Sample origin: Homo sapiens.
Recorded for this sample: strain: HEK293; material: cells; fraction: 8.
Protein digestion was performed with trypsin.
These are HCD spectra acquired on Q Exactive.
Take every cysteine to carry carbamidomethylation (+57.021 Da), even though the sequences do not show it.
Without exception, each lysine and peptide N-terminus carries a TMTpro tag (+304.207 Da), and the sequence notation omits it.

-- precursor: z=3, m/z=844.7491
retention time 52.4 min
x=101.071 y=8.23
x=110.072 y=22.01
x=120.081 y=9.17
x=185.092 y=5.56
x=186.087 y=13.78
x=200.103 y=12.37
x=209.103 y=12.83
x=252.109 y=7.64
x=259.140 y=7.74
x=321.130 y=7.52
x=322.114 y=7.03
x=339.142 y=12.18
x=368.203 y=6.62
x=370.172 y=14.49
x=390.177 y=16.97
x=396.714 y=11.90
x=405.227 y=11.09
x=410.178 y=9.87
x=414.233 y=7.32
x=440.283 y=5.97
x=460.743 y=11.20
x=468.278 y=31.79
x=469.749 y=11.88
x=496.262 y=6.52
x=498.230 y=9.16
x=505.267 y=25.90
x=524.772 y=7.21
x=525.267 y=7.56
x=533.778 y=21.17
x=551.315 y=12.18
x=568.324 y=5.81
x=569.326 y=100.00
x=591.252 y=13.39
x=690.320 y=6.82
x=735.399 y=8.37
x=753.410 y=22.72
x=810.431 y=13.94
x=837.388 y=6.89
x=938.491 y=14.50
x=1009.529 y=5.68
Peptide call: YTPSGQAGAAASESLFVSNHAY, highly likely
Calculated monoisotopic mass: 2531.2253 Da | Error: +0.1 ppm | Intensity explained: 73% | Cleavages seen: 10 of 21 | Organism: Homo sapiens | Observed mass: 2531.225 Da | Order not fixed by the main ion series: P3-S4, G8-L15, S18-N19, H20-Y22
Peaks accounted for: 569.326 b2 | 468.278 b1 | 753.410 b4 | 110.072 H immonium | 390.177 y3 | 938.491 b6 | 370.172 int PSGQ | 810.431 b5 | 186.087 int GQ | 591.252 y5 | 209.103 int HA | 200.103 int QA | 339.142 int SNH | 551.315 b2-H2O | 410.178 int SNHA | 120.081 F immonium | 498.230 int PSGQAG | 735.399 b4-H2O | 101.071 Q immonium | 252.109 int NH | 321.130 int SNH-H2O | 837.388 y7 | 690.320 y6 | 440.283 a1 | 1009.529 b7 | 185.092 int PS